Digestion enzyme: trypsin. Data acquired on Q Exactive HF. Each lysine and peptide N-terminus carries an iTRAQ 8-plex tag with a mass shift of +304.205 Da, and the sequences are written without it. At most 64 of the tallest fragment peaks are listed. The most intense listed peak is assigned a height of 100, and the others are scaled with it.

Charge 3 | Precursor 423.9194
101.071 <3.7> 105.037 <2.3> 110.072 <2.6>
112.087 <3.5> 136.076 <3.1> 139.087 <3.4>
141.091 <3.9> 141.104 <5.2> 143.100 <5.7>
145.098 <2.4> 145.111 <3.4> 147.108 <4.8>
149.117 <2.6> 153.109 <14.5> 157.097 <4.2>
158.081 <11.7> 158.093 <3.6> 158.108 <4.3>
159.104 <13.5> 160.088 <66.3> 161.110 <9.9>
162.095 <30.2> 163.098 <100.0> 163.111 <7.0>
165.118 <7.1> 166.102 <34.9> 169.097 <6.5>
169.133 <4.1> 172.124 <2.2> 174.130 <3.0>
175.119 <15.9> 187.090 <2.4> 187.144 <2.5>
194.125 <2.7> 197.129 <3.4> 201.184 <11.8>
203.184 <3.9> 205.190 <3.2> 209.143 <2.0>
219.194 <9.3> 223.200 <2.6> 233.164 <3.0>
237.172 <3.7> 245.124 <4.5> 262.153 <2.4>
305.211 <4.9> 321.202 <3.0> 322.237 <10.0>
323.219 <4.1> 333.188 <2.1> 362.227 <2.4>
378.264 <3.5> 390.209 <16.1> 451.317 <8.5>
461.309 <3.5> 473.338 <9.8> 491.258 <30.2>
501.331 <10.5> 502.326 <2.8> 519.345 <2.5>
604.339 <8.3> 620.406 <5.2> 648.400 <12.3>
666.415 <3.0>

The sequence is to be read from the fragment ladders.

A precursor at m/z 423.9194 with charge 3+ means a neutral mass of 1268.736 Da.

Here is the y series, read from the C-terminus and starting from water plus a proton (19.018):
y1 175.119: +156.101 = R
y2 262.153: +87.034 = S
y3 333.188: +71.035 = A
y4 390.209: +57.021 = G
y5 491.258: +101.049 = T
y6 604.339: +113.081 = L/I
Last y -> MH+ (whole peptide): 665.40 = residues not identified by this step

b ions read from the N-terminal end; the starting point is a proton (1.007):
b2 519.345: +518.338 = possibly L/I + T, after taking off the terminal +304.21
b3 666.415: +147.070 = F

What the steps support is [gap 518.338]FLTGASR; they leave the rest open. L = Leu or Ile.

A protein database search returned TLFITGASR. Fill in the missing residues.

518.338 = (itraq8)-TL (calculated 518.337)
Whole peptide: calculated 1268.740 Da, measured 1268.736.

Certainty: near certain, 99%
Peak labels: 112.087: R-NH3 immonium | 158.093: y1-NH3 | 175.119: y1 | 245.124: y2-NH3 | 262.153: y2 | 305.211: cleaved tag | 333.188: y3 | 378.264: a1 | 390.209: y4 | 491.258: y5 | 501.331: b2-H2O | 519.345: b2 | 604.339: y6 | 648.400: b3-H2O | 666.415: b3